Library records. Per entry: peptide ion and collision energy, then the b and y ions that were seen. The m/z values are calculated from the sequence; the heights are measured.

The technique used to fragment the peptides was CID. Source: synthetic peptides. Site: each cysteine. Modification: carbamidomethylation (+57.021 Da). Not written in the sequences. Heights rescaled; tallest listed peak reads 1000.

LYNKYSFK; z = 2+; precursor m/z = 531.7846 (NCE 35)
• (260.150, 10) = b4(2+)
• (277.155, 170) = b2
• (294.181, 70) = y2
• (341.682, 20) = b5(2+)
• (381.213, 130) = y3
• (385.198, 60) = b6(2+)
• (391.198, 50) = b3
• (393.711, 210) = y6(2+)
• (458.732, 60) = b7(2+)
• (475.243, 570) = y7(2+)
• (519.293, 90) = b4
• (544.277, 290) = y4
• (672.372, 180) = y5
• (682.356, 60) = b5
• (769.388, 140) = b6
• (786.414, 1000) = y6
• (916.456, 190) = b7
• (949.478, 140) = y7

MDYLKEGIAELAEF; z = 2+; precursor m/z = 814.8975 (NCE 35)
• (247.075, 10) = b2
• (295.129, 70) = y2
• (366.166, 50) = y3
• (410.138, 130) = b3
• (479.250, 100) = y4
• (523.222, 150) = b4
• (575.776, 40) = b10(2+)
• (608.293, 80) = y5
• (610.332, 50) = y11(2+)
• (632.318, 220) = b11(2+)
• (651.317, 80) = b5
• (667.837, 260) = b12(2+)
• (679.330, 280) = y6
• (691.864, 230) = y12(2+)
• (732.358, 1000) = b13(2+)
• (749.377, 50) = y13(2+)
• (780.360, 170) = b6
• (792.414, 250) = y7
• (837.381, 70) = b7
• (849.435, 60) = y8
• (950.465, 410) = b8
• (978.478, 130) = y9
• (1021.502, 210) = b9
• (1106.573, 200) = y10
• (1150.545, 420) = b10
• (1219.657, 90) = y11
• (1263.629, 280) = b11
• (1334.666, 360) = b12
• (1382.720, 20) = y12
• (1463.709, 40) = b13
• (1497.747, 20) = y13

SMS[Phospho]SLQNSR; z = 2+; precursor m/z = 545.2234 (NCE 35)
• (175.119, 70) = y1
• (219.080, 330) = b2
• (252.630, 20) = y4(2+)
• (262.151, 190) = y2
• (309.172, 30) = y5(2+)
• (376.194, 680) = y3
• (386.078, 120) = b3
• (436.187, 80) = y7(2+)
• (473.110, 150) = b4
• (501.707, 130) = y8(2+)
• (504.252, 810) = y4
• (586.194, 70) = b5
• (617.337, 290) = y5
• (704.369, 310) = y6
• (714.253, 150) = b6
• (828.296, 100) = b7
• (871.367, 1000) = y7
• (915.328, 30) = b8

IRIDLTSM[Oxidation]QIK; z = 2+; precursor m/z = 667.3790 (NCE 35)
• (498.303, 1000) = b4
• (537.784, 250) = b9(2+)
• (594.326, 125) = b10(2+)
• (611.388, 250) = b5
• (622.323, 125) = y5
• (712.435, 250) = b6
• (723.371, 125) = y6
• (799.467, 250) = b7
• (836.455, 625) = y7
• (946.503, 250) = b8
• (1064.566, 250) = y9
• (1074.561, 500) = b9
• (1187.645, 500) = b10

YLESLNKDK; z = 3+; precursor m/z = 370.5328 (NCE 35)
• (147.113, 40) = y1
• (252.642, 10) = y4(2+)
• (262.140, 20) = y2
• (277.155, 230) = b2
• (352.701, 160) = y6(2+)
• (390.235, 20) = y3
• (406.197, 20) = b3
• (417.222, 1000) = y7(2+)
• (424.729, 110) = b7(2+)
• (473.764, 590) = y8(2+)
• (482.243, 60) = b8(2+)
• (493.229, 20) = b4
• (504.278, 40) = y4
• (704.394, 20) = y6

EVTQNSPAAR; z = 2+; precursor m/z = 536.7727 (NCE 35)
• (175.119, 130) = y1
• (229.118, 50) = b2
• (246.156, 80) = y2
• (317.193, 20) = y3
• (330.166, 40) = b3
• (372.193, 100) = y7(2+)
• (414.246, 1000) = y4
• (422.717, 800) = y8(2+)
• (458.225, 100) = b4
• (472.251, 260) = y9(2+)
• (501.278, 500) = y5
• (572.267, 40) = b5
• (615.321, 630) = y6
• (659.299, 80) = b6
• (743.379, 130) = y7
• (756.352, 20) = b7
• (827.389, 20) = b8
• (844.427, 160) = y8
• (898.427, 60) = b9

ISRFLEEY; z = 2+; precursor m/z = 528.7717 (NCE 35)
• (182.081, 460) = y1
• (201.123, 30) = b2
• (311.124, 130) = y2
• (357.224, 100) = b3
• (373.713, 50) = b6(2+)
• (428.714, 40) = y6(2+)
• (438.235, 570) = b7(2+)
• (440.166, 110) = y3
• (472.230, 50) = y7(2+)
• (504.293, 50) = b4
• (553.250, 20) = y4
• (617.377, 540) = b5
• (700.319, 60) = y5
• (746.420, 870) = b6
• (856.420, 100) = y6
• (875.462, 1000) = b7
• (943.452, 80) = y7

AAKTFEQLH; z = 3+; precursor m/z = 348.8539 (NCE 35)
• (143.081, 90) = b2
• (156.077, 40) = y1
• (199.113, 10) = y3(2+)
• (260.150, 20) = b5(2+)
• (263.635, 10) = y4(2+)
• (269.161, 50) = y2
• (271.176, 130) = b3
• (324.671, 120) = b6(2+)
• (337.169, 70) = y5(2+)
• (388.701, 30) = b7(2+)
• (397.219, 100) = y3
• (451.740, 1000) = y7(2+)
• (487.259, 750) = y8(2+)
• (519.293, 30) = b5
• (526.262, 50) = y4
• (648.335, 10) = b6
• (774.378, 20) = y6

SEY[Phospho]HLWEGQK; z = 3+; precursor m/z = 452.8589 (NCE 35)
• (147.113, 20) = y1
• (217.082, 110) = b2
• (299.089, 40) = b4(2+)
• (324.161, 40) = y5(2+)
• (332.193, 130) = y3
• (355.631, 50) = b5(2+)
• (380.703, 200) = y6(2+)
• (461.235, 160) = y4
• (513.192, 90) = b7(2+)
• (541.703, 30) = b8(2+)
• (570.747, 1000) = y8(2+)
• (597.170, 210) = b4
• (605.732, 20) = b9(2+)
• (635.269, 150) = y9(2+)
• (647.315, 170) = y5
• (710.255, 50) = b5
• (760.399, 40) = y6
• (896.334, 30) = b6
• (897.458, 10) = y7
• (1025.376, 10) = b7

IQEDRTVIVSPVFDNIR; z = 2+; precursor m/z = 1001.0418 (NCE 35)
• (402.246, 370) = y3
• (517.273, 30) = y4
• (527.798, 10) = b9(2+)
• (629.861, 20) = y11(2+)
• (642.321, 70) = b5
• (664.341, 40) = y5
• (680.385, 10) = y12(2+)
• (743.368, 40) = b6
• (758.436, 1000) = y13(2+)
• (763.410, 20) = y6
• (800.422, 20) = b14(2+)
• (815.949, 570) = y14(2+)
• (842.437, 70) = b7
• (857.444, 20) = b15(2+)
• (860.462, 200) = y7
• (880.471, 40) = y15(2+)
• (913.986, 30) = b16(2+)
• (944.500, 30) = y16(2+)
• (947.495, 400) = y8
• (955.521, 140) = b8
• (1046.563, 220) = y9
• (1054.589, 250) = b9
• (1141.621, 170) = b10
• (1159.647, 290) = y10
• (1238.674, 10) = b11
• (1258.715, 160) = y11
• (1337.742, 100) = b12
• (1359.763, 250) = y12
• (1484.811, 70) = b13
• (1599.838, 780) = b14
• (1713.881, 40) = b15
• (1826.965, 90) = b16